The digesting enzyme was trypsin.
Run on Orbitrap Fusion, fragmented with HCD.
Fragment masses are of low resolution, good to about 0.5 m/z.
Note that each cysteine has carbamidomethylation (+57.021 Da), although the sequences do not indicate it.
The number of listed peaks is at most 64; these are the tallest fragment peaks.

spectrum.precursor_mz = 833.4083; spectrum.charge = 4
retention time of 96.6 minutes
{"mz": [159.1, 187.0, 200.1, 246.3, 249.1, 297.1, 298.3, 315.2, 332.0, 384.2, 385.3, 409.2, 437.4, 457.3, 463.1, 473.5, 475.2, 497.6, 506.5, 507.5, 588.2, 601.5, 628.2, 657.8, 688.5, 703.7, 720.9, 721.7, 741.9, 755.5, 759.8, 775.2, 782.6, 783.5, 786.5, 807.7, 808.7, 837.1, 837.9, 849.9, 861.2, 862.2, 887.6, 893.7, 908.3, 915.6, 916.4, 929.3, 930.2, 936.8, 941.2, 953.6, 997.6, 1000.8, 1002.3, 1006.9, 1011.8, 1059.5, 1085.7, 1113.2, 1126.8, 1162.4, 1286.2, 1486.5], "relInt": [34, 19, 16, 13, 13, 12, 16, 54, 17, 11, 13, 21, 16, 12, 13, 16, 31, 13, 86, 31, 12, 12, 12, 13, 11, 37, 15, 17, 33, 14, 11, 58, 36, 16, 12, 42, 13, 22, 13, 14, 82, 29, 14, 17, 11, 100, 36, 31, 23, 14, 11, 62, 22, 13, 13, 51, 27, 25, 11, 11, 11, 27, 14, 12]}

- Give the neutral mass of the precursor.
  Neutral mass: 3329.604 Da; formula: (m/z − 1.00728) × 4.

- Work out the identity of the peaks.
  915.6: y23 3+
506.5: y9 2+
861.2: y22 3+
953.6: b24 3+
315.2: b3
807.7: y21 3+
159.1: imm W
741.9: y19 3+
929.3: y16 2+
475.2: b4
1011.8: y9
837.1: y14 2+
997.6: y17 2+
187.0: b2
893.7: y15 2+
473.5: y4
720.9: y12 2+
457.3: b4-H2O
601.5: y5
588.2: b5
297.1: b3-H2O
786.5: y13 2+
1126.8: y10

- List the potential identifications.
  DAQCLYCVVDLHAITMWQDPEALKGQIR - 99%

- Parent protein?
  Tryptophan--tRNA ligase (trpS, Q8RP97), residues 37 to 64.

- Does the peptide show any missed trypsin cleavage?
  The count is 1, after K24.

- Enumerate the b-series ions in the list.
  b2, b3, b4, b5 and b24.

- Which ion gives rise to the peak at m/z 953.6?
  The ion at m/z 953.6 is b24 3+, corresponding to the first 24 residues (DAQCLYCVVDLHAITMWQDPEALK), charge 3+.